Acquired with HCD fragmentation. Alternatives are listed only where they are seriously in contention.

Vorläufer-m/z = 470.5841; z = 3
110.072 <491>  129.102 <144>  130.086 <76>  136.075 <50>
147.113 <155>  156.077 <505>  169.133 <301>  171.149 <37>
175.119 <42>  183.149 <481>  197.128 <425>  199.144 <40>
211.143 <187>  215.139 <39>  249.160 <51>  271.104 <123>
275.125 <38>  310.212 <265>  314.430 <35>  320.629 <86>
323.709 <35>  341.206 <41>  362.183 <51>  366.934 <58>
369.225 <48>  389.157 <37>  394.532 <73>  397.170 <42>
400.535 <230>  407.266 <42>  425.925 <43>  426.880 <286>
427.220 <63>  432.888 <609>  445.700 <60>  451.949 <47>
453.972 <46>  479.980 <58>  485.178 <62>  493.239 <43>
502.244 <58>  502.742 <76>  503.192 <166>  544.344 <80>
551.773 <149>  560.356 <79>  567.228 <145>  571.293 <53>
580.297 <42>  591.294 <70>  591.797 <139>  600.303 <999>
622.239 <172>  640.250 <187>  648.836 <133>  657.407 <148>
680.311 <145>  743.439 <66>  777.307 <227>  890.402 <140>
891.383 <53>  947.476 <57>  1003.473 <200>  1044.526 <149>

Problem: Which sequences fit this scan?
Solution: LPPVLLHHTMDH
Estimated confidence: confident, 99%

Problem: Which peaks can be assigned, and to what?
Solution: 110.072 (H immonium) | 156.077 (y1) | 169.133 (internal PV-28) | 183.149 (a2) | 197.128 (internal PV) | 211.143 (b2) | 271.104 (y2) | 275.125 (internal HH) | 310.212 (internal PVL) | 320.629 (y5^2) | 389.157 (y6^2) | 400.535 (y10^3) | 407.266 (b4) | 432.888 (y11^3) | 445.700 (y7^2) | 485.178 (y4-18) | 493.239 (y8-18^2) | 502.244 (y8^2) | 503.192 (y4) | 551.773 (y9^2) | 560.356 (internal PVLLH) | 591.294 (y10-18^2) | 600.303 (y10^2) | 622.239 (y5-18) | 640.250 (y5) | 648.836 (y11^2) | 657.407 (internal PPVLLH) | 777.307 (y6) | 890.402 (y7) | 1003.473 (y8)